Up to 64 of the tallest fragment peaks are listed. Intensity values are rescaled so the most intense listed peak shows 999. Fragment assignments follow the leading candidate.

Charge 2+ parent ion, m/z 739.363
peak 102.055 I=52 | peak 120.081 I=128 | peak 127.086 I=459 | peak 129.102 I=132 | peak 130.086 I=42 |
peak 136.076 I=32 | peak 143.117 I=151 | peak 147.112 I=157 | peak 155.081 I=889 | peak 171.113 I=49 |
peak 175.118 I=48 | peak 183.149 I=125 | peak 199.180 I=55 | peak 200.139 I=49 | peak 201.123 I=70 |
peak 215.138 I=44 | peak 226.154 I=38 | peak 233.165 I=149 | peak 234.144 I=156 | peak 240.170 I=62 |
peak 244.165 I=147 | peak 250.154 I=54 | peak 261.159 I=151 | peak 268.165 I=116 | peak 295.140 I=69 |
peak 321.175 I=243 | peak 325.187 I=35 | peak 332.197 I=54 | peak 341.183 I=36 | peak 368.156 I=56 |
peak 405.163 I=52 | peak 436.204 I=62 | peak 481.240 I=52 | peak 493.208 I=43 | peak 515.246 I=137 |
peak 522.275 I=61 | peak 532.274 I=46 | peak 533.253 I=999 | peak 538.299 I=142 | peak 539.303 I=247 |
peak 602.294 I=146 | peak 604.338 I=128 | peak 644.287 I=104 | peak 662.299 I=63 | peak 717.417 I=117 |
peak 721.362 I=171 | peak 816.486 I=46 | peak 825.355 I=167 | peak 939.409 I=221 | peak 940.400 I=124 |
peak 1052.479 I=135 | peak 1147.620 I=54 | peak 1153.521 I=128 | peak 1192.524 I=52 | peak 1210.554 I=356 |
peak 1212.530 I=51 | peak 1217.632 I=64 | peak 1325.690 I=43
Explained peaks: {"y1 +K": 147.112, "y2 +S": 234.144, "y3 +S": 321.175, "y4 +N[Deamidated]": 436.204, "y5 +P": 533.253, "y6 +E": 662.299, "y7 +Y": 825.355, "y8 +N": 939.409, "y9 +L": 1052.479, "y10 +T": 1153.521, "y11 +G": 1210.554, "b2 +GP": 155.081, "b3 +I": 268.165, "b4 +G": 325.187, "y1-H2O": 129.102, "y1-NH3": 130.086, "y5-H2O": 515.246, "y6-H2O": 644.287, "b3-H2O": 250.154, "a2": 127.086, "a3": 240.170, "internal-IG-CO": 143.117, "internal-IG": 171.113, "internal-TL": 215.138, "Imm-E": 102.055, "Imm-Y": 136.076}
Ranked matches:
* GPIGTLNYEPN[Deamidated]SSK 99%
Mods: deamidation on N11; Molecular formula: C64H100N16O24; Theoretical neutral mass: 1476.7096 Da; Explained intensity: 64%; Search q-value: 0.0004; Protein match: Plasma membrane-associated coenzyme Q6 reductase PGA3 (PGA3, Q12746); Organism: Saccharomyces cerevisiae; Observed mass: 1476.711 Da; Residues the ladder does not order: G1-P2

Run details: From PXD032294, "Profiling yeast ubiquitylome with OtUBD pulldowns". The sample comes from Saccharomyces cerevisiae. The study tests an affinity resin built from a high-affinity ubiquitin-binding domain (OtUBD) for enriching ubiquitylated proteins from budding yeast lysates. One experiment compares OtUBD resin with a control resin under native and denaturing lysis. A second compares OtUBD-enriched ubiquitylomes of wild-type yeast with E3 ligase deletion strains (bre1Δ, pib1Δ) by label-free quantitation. Conditions of this sample: material: whole cell lysate, affinity pulldown eluate; medium: YPD; time: mid-exponential phase. The peptides come from proteins digested with trypsin. Data were collected on Q Exactive.